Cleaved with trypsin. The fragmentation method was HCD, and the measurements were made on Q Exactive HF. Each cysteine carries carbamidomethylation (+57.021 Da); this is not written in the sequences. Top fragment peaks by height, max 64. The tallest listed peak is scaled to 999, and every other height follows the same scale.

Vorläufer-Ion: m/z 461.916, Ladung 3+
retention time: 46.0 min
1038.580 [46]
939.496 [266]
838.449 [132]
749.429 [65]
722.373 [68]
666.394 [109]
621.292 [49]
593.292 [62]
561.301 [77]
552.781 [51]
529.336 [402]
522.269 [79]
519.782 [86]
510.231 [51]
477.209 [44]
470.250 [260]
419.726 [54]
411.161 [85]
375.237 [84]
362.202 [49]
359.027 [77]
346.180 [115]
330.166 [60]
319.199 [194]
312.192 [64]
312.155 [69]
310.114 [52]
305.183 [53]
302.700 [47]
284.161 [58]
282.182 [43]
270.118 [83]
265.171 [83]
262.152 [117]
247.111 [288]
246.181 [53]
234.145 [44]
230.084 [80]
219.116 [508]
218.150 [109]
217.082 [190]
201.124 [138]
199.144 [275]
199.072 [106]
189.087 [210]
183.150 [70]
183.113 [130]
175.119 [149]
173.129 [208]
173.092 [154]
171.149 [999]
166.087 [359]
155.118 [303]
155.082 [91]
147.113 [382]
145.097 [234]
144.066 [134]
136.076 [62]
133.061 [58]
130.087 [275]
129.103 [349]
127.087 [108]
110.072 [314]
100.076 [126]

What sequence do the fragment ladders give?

With a charge of 3+, the precursor at m/z 461.916 amounts to 1382.726 Da as a neutral molecule.

Here is the y series, read from the C-terminus and starting from water plus a proton (19.018):
y1 147.113: +128.095 = K
y2 218.150: +71.037 = A
y3 319.199: +101.049 = T
y5 529.336: +210.137 = a gap, perhaps L/I + P
y6 666.394: +137.058 = H
y8 838.449: +172.055 = a gap, perhaps D + G
y9 939.496: +101.047 = T
MH+ minus the last y ion: 444.24 = an open gap

b series (read from the N-terminus; start 1.007, a proton):
b2 199.144: +198.137 = perhaps V + V
b3 346.180: +147.036 = M(+15.99)

Across the two ladders, b 346.180 to the complement of y 939.496: 99.06 = V

What the steps support is <198.137>M(ox)VT<172.055>H<210.137>TAK; they leave the rest open.

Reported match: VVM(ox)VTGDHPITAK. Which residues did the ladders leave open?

VV weighs 198.137, for the gap of 198.137.
GD weighs 172.048, for the gap of 172.055.
PI weighs 210.137, for the gap of 210.137.
Whole peptide: calculated 1382.723 Da, measured 1382.726.

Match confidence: 99%
Interpreted peaks: 110.072 (immonium H), 129.103 (y(1)-H2O), 130.087 (y(1)-NH3), 145.097 (int TA-CO), 147.113 (y(1)), 155.082 (int TA-H2O), 171.149 (a(2)), 173.092 (int TA), 199.144 (b(2)), 201.124 (y(2)-NH3), 218.150 (y(2)), 219.116 (int VM(ox)-CO), 247.111 (int VM(ox)), 265.171 (y(5) 2+), 282.182 (b(3)-CH4SO), 310.114 (int GDH), 312.192 (int PIT), 319.199 (y(3)), 346.180 (b(3)), 411.161 (int TGDH), 419.726 (y(8) 2+), 470.250 (y(9) 2+), 519.782 (y(10) 2+), 529.336 (y(5)), 561.301 (y(11)-CH4SO 2+), 593.292 (y(11) 2+), 666.394 (y(6)), 838.449 (y(8)), 939.496 (y(9))